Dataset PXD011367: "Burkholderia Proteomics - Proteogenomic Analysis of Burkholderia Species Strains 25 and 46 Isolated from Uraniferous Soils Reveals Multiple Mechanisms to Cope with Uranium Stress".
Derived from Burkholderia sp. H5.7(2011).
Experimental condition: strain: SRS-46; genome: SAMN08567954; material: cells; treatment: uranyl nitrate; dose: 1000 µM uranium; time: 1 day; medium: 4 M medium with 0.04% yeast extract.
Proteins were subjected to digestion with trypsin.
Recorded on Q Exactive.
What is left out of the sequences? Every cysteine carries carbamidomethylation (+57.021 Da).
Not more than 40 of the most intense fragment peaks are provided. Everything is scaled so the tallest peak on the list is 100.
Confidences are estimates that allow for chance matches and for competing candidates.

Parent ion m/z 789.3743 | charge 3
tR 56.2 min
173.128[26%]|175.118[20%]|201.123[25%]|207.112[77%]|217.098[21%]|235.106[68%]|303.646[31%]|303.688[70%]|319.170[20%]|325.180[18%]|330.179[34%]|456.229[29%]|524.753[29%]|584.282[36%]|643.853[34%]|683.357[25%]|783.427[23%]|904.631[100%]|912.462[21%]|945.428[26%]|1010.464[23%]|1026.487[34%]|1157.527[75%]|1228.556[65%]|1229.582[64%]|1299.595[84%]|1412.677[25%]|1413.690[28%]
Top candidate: FSLEGGESFIAAMDEVVQHS[Formyl]GK - long shot, 35%
What each peak is: y5 584.282, y6 683.357, y8²⁺ 456.229, y9 1026.487, y10 1157.527, y11 1228.556, y12 1299.595, y13 1412.677, y18²⁺ 945.428, b2 235.106, b2-H2O 217.098, b3-H2O 330.179, a2 207.112, internal SL-CO 173.128, internal SL 201.123, y13 M+1 1413.690